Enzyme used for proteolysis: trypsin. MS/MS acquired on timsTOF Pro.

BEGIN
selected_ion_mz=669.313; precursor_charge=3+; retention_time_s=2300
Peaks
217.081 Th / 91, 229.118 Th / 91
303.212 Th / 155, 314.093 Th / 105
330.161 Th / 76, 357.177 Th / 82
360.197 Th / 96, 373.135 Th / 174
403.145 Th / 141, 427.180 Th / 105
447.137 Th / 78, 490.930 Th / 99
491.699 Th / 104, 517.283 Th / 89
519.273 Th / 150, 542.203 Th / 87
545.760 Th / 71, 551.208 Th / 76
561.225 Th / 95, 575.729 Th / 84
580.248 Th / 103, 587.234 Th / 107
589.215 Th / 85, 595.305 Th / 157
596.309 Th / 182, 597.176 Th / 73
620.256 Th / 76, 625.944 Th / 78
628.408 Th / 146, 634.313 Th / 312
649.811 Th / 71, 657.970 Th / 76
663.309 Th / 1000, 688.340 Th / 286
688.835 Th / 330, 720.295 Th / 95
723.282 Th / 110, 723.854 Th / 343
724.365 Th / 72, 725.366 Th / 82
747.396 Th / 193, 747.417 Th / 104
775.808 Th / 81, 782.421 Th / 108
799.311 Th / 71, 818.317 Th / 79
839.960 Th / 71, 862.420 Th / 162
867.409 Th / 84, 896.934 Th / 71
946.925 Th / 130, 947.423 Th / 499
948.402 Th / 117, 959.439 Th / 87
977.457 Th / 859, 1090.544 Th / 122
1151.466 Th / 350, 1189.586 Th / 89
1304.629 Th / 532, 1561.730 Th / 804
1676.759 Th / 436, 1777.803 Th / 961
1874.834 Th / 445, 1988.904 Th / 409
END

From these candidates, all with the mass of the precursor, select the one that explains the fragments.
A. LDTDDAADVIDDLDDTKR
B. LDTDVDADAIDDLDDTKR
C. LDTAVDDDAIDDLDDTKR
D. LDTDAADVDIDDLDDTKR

The answer is A, LDTDDAADVIDDLDDTKR. Matched b and y ions stand at 17 for A, 12 for B, 11 for C and 13 for D.

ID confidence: almost certain
Peak identities: y_2 at 303.212, y_5 at 634.313, y_6 at 747.396, y_7 at 862.420, y_8 at 977.457, y_9 at 1090.544, y_10 at 1189.586, y_10 2+ at 595.305, y_11 at 1304.629, y_12 2+ at 688.340, y_13 2+ at 723.854, y_14 at 1561.730, y_15 at 1676.759, y_16 at 1777.803, y_17 2+ at 946.925, b_2 at 229.118, b_3 at 330.161, y_8-H2O at 959.439, y_17-H2O at 1874.834, b_4-H2O at 427.180, b_5-H2O at 542.203, b_8-H2O at 799.311, p-H2O 3+ at 663.309, internal DT at 217.081, internal AADV at 357.177, internal DDAA at 373.135, internal TDDA at 403.145, internal DTDD at 447.137